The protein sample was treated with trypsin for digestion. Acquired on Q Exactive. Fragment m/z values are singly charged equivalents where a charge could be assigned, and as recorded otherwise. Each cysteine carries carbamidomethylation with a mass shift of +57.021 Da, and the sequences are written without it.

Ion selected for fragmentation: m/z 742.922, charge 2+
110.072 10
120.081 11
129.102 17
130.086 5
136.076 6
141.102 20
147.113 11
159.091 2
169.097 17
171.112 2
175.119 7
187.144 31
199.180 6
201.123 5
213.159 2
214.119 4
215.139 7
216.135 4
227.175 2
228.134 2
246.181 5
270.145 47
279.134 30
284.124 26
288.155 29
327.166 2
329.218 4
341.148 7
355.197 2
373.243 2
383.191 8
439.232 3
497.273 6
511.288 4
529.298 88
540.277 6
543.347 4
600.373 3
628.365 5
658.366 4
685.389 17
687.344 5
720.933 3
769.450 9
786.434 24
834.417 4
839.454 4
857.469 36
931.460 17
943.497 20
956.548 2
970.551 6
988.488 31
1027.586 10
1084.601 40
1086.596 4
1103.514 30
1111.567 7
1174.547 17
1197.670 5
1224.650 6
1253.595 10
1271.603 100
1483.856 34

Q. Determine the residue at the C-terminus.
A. The residue is lysine (K).

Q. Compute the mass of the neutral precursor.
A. That works out to 1483.829 Da: (m/z − 1.00728) × 2.

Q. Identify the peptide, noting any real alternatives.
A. SSLLGGLATGVPGEVK - very strong, 99%

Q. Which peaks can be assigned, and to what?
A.
129.102 y1-18
130.086 y1-17
147.113 y1
228.134 internal LGG
246.181 y2
270.145 b3-18
284.124 internal PGE
288.155 b3
355.197 internal TGVP
383.191 internal VPGE
497.273 b6-18
511.288 y5-18
529.298 y5
600.373 a7
628.365 b7
685.389 y7
786.434 y8
839.454 b10-18
857.469 b10
956.548 b11
970.551 y10
1027.586 y11
1084.601 y12
1197.670 y13

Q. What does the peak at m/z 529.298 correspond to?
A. The ion observed at m/z 529.298 is y5. It represents the last 5 residues (PGEVK), charge 1+.

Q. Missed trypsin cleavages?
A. No missed cleavages.

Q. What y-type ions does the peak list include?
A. y1, y2, y5, y7, y8, y10, y11, y12 and y13.